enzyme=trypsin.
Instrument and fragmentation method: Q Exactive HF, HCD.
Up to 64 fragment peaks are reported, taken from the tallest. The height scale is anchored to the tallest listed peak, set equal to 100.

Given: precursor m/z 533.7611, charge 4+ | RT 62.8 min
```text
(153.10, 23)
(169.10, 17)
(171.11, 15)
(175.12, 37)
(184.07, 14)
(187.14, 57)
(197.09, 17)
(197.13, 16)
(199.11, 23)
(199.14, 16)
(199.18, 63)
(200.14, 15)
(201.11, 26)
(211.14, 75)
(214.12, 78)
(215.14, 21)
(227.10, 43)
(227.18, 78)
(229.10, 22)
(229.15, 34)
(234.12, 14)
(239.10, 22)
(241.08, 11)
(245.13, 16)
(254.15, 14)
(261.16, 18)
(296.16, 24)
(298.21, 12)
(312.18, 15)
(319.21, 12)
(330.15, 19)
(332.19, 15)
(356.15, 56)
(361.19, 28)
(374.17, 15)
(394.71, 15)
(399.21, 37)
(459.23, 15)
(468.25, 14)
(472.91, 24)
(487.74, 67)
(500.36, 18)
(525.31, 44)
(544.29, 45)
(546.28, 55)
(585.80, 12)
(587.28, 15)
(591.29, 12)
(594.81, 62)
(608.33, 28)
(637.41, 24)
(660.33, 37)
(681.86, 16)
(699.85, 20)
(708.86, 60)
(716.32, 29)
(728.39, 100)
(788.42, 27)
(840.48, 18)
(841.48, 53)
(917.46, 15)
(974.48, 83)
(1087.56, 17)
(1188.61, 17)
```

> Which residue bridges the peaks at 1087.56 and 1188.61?
The two peaks differ by 101.05; this matches threonine (T), residue mass 101.05.

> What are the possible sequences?
#1 VNFPEEPMTLGEK(+114.04)FSHR 99%

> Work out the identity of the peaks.
y7 at 974.48, b2 at 214.12, y7²⁺ at 487.74, y9²⁺ at 594.81, y11²⁺ at 708.86, int. TL-CO at 187.14, int. PEE at 356.15, y4 at 546.28, y8²⁺ at 544.29, int. PE at 227.10, y1 at 175.12, y3 at 399.21, y10²⁺ at 660.33, b6 at 716.32, b3 at 361.19, y5 at 788.42, int. PM-CO at 201.11, y11³⁺ at 472.91, int. PE-CO at 199.11, int. PM at 229.10, int. TL at 215.14, y11-H2O²⁺ at 699.85, int. PMT at 330.15, y9 at 1188.61, b2-NH3 at 197.09, y8 at 1087.56, int. TL-H2O at 197.13, int. FP at 245.13, y5²⁺ at 394.71, y6²⁺ at 459.23, int. FPE at 374.17, y2 at 312.18, int. LG at 171.11, b5 at 587.28, y6 at 917.46, y9-H2O²⁺ at 585.80, y14³⁺ at 591.29

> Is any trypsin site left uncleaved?
No missed cleavages.

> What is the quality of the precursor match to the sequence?
A theoretical m/z of 533.7612 puts the error at -0.2 ppm.

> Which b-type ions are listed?
b2, b3, b5 and b6.

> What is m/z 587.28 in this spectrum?
m/z 587.28 corresponds to b5, i.e. the first 5 residues (VNFPE), charge 1+.